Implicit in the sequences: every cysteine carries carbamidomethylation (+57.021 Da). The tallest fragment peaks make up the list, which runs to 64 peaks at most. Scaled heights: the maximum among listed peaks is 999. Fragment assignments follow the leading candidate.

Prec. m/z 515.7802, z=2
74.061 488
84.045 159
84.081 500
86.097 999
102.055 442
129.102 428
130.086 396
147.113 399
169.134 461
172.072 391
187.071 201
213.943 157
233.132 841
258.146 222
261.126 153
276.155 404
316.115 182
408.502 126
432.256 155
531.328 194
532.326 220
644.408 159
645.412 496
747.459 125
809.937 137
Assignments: y4 432.26, y5 +V 531.33, y6 +L 644.41, b2 +AD 187.07, b3 +E 316.12, ISG internal 258.15, imm. E-H2O 84.05, imm. L/I 86.10, imm. E 102.06
Putative peptide: ADEALVISGR
How sure: 0.99
Runners-up: none
PTMs: none | Chemical formula: C43H75N13O16 | Theoretical neutral mass: 1029.5455 Da | Precursor error: +0.4 ppm | Intensity explained: 32% | Bonds covered: 5 of 9 | Observed mass: 1029.546 Da | Residues whose order the peaks leave open: A1-D2, I7-R10

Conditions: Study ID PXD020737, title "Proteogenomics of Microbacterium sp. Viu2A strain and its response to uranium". The sample comes from Microbacterium sp. Shotgun proteomics of the bacterium Microbacterium sp. Viu2A exposed to 10 µM uranyl nitrate versus an unexposed control. Cells were sampled 30 min, 4 h and 24 h after exposure, and proteins were identified against a database derived from the strain's complete genome. Recorded for this sample: strain: Viu2A. The enzyme used for digestion was trypsin. Mass spectrometer used: Q Exactive HF.